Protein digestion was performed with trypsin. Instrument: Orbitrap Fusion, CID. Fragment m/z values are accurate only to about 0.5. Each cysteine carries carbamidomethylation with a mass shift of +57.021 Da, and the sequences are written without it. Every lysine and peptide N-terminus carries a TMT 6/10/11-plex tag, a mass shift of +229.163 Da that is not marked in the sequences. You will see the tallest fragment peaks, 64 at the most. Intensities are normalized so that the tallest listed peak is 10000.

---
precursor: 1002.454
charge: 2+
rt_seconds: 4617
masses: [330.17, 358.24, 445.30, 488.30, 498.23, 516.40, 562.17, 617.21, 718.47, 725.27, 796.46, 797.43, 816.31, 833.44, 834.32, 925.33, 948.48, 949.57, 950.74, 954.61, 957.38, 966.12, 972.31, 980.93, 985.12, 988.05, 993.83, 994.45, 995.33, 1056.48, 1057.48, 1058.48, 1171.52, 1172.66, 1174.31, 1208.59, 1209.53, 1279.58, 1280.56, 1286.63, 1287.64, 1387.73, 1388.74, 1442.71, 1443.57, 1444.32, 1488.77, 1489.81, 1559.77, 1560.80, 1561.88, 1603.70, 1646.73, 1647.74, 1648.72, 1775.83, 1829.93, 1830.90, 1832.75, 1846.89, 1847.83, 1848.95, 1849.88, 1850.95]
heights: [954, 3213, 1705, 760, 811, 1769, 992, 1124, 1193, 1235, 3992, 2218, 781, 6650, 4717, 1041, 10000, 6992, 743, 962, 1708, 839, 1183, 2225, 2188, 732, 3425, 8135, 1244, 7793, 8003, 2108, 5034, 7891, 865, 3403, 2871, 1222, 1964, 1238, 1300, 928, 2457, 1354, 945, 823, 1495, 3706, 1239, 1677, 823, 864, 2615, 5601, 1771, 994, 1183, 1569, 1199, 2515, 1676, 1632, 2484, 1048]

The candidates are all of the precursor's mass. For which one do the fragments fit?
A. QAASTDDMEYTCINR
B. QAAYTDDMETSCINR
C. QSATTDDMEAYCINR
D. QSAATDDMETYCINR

QSATTDDMEAYCINR (C). Per candidate, the matched b and y ions number 5 for A, 6 for B, 22 for C and 11 for D.

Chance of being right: 99%
Peaks accounted for: 330.17: a(1), 358.24: b(1), 445.30: b(2), 488.30: a(3), 498.23: b(3)-H2O, 516.40: b(3), 562.17: y(4), 718.47: b(5), 725.27: y(5), 796.46: y(6), 797.43: y(6) isotope, 816.31: b(6)-NH3, 833.44: b(6), 925.33: y(7), 948.48: b(7), 949.57: b(7) isotope, 993.83: parent-H2O^2+, 1056.48: y(8), 1171.52: y(9), 1208.59: b(9), 1209.53: b(9) isotope, 1279.58: b(10), 1286.63: y(10), 1387.73: y(11), 1442.71: b(11), 1443.57: b(11) isotope, 1488.77: y(12), 1559.77: y(13), 1646.73: y(14), 1829.93: b(14), 1830.90: b(14) isotope